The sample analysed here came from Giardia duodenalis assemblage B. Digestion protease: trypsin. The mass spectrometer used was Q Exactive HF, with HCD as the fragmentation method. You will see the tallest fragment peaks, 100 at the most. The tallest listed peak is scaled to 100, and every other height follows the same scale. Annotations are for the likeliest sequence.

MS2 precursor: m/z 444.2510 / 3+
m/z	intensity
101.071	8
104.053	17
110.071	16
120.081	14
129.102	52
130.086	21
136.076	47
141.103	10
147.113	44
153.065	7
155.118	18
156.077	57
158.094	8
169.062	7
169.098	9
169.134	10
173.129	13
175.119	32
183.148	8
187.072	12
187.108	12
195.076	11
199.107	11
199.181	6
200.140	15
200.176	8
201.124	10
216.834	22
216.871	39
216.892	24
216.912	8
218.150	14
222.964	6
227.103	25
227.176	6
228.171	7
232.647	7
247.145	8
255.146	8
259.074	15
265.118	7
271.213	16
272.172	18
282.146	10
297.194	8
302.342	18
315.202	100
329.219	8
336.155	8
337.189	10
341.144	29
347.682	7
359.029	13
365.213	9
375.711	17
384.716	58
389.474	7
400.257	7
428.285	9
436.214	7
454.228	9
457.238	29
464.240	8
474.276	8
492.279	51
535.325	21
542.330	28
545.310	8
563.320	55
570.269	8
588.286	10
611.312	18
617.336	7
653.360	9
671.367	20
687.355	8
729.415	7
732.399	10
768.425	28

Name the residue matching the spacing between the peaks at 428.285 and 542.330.
A gap of 114.045 fits asparagine (N), residue mass 114.043.

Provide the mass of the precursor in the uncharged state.
Computed: 1329.731 Da. Method: (m/z − 1.00728) × 3.

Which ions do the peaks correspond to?
  147.113 y1 +K
  218.150 y2 +A
  315.202 y3 +P
  428.285 y4 +L
  542.330 y5 +N
  671.367 y6 +E
  768.425 y7 +P
  384.716 y7²⁺
  228.171 b2 +KV
  329.219 b3 +T
  492.279 b4 +Y
  563.320 b5 +A
  129.102 y1-H2O
  130.086 y1-NH3
  200.140 y2-H2O
  201.124 y2-NH3
  297.194 y3-H2O
  653.360 y6-H2O
  375.711 y7-H2O²⁺
  474.276 b4-H2O
  545.310 b5-H2O
  200.176 a2
  535.325 a5
  336.155 int(TYA)
  341.144 int(PEN)
  454.228 int(PENL)
  136.076 Y immonium

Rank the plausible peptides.
KVTYAPENLPAK [0.99]

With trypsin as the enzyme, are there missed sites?
The sequence shows 1: after K1.

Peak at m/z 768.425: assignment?
That peak, m/z 768.425, is y7: the last 7 residues (PENLPAK), charge 1+.